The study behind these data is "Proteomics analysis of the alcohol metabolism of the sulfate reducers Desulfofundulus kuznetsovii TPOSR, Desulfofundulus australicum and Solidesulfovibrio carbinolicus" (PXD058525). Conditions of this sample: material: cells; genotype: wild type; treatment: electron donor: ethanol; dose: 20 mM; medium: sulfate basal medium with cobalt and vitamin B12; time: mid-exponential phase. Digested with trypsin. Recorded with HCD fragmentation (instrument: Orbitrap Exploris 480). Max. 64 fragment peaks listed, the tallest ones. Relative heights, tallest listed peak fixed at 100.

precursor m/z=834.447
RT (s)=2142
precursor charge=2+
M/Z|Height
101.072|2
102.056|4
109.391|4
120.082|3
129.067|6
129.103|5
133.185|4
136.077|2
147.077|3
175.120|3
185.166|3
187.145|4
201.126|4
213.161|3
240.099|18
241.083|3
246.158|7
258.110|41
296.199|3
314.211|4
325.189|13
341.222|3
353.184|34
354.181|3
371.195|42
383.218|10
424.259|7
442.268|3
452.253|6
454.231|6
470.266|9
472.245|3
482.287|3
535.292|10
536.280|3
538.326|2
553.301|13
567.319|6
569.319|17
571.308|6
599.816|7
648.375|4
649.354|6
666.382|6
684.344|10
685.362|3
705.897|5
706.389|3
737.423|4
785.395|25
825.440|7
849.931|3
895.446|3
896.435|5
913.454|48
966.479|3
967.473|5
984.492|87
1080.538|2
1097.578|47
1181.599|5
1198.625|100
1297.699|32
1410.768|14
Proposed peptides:
1) EQLVTLAQTDSVHAR, confident
PTMs: none
Calculated mass: 1666.8638 Da
Backbone bonds with an ion: 13 of 14
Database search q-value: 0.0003
Measured neutral mass: 1666.879 Da
Termini: one end was not made by the enzyme
Annotated peaks: 101.072 (immonium Q) | 102.056 (a(1)) | 175.120 (y(1)) | 185.166 (LV-CO internal) | 201.126 (VT internal) | 213.161 (LV internal) | 240.099 (b(2)-H2O) | 241.083 (b(2)-NH3) | 246.158 (y(2)) | 258.110 (b(2)) | 296.199 (LVT-H2O internal) | 314.211 (LVT internal) | 341.222 (QLV internal) | 353.184 (b(3)-H2O) | 371.195 (b(3)) | 383.218 (y(3)) | 442.268 (a(4)) | 452.253 (b(4)-H2O) | 470.266 (b(4)) | 482.287 (y(4)) | 553.301 (b(5)-H2O) | 569.319 (y(5)) | 571.308 (b(5)) | 599.816 (y(11)(2+)) | 649.354 (y(12)(2+)) | 666.382 (b(6)-H2O) | 684.344 (y(6)) | 705.897 (y(13)(2+)) | 737.423 (b(7)-H2O) | 785.395 (y(7)) | 825.440 (precursor-H2O(2+)) | 895.446 (y(8)-H2O) | 896.435 (y(8)-NH3) | 913.454 (y(8)) | 966.479 (y(9)-H2O) | 967.473 (y(9)-NH3) | 984.492 (y(9)) | 1097.578 (y(10)) | 1181.599 (y(11)-NH3) | 1198.625 (y(11)) | 1297.699 (y(12)) | 1410.768 (y(13))